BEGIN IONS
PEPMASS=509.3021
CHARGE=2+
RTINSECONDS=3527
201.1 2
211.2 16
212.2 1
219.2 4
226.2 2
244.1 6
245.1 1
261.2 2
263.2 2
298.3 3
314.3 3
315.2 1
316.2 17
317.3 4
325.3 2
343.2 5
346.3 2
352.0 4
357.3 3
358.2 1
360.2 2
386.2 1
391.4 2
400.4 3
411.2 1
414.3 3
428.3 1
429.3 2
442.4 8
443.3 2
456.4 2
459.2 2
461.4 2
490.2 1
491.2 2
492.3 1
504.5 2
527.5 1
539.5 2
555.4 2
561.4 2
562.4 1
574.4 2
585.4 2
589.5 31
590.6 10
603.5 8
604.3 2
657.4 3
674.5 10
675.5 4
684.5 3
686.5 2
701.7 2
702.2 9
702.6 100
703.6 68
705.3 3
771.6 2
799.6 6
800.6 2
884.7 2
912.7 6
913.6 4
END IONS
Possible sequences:
#1 KDVVFLPIS | 99%
Calculated monoisotopic mass: 1016.5906 Da; Explained intensity: 55%; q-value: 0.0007; Precursor neutral mass: 1016.590 Da; Specificity: one end was not made by the enzyme; Order not shown by the fragments: K1-D2
Fragment ions: 219.2 is y2; 316.2 is y3; 429.3 is y4; 244.1 is b2; 343.2 is b3; 442.4 is b4; 589.5 is b5; 702.6 is b6; 799.6 is b7; 912.7 is b8; 298.3 is y3-H2O; 657.4 is y6-H2O; 325.3 is b3-H2O; 684.5 is b6-H2O; 674.5 is a6; 443.3 is b4 iso1; 590.6 is b5 iso1; 800.6 is b7 iso1; 913.6 is b8 iso1

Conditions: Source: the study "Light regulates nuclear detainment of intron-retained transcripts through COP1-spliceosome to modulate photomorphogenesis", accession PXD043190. The material is from Arabidopsis thaliana. Conditions of this sample: genotype: DCS4 overexpression (Flag tag); treatment: immunoprecipitation bait DCS4 (Flag tag). Protein cleavage by trypsin. How were the spectra acquired? On Orbitrap Fusion, using HCD. The fragment scans are low resolution (about ±0.5 m/z).